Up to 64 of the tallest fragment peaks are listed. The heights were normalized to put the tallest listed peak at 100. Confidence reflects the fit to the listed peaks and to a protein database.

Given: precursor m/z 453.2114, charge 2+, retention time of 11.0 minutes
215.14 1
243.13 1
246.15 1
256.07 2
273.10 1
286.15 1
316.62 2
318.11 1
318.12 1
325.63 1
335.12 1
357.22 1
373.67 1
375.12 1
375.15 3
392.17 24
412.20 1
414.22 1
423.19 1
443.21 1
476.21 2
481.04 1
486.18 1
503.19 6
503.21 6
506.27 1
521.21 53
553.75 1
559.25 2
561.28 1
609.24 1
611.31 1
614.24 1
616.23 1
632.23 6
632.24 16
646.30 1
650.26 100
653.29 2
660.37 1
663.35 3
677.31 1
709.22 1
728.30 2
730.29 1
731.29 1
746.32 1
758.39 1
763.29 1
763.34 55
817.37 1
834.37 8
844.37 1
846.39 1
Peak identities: 392.17 y3 | 521.21 y4 | 650.26 y5 | 325.63 y5²⁺ | 763.34 y6 | 834.37 y7 | 731.29 b7 | 318.12 y2-NH3 | 375.15 y3-NH3 | 503.21 y4-H2O | 632.24 y5-H2O | 316.62 y5-H2O²⁺ | 746.32 y6-NH3 | 243.13 internal LE | 443.21 internal ALEE
What it could be:
- AALEEGC(cam)R, probability 99%
Modifications: carbamidomethylation on C7; Error: +1.1 ppm; Bond coverage: 6 of 7; Source protein: Putative pyruvate, phosphate dikinase regulatory protein (CC_0001, Q9AC59); Organism: Caulobacter vibrioides

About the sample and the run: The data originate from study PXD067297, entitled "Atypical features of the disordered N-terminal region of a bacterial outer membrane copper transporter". Sampled organism(s): Caulobacter vibrioides NA1000. The sample: strain: NA1000; medium: PYE. Cleavage enzyme: trypsin. Instrument for these spectra: timsTOF Pro.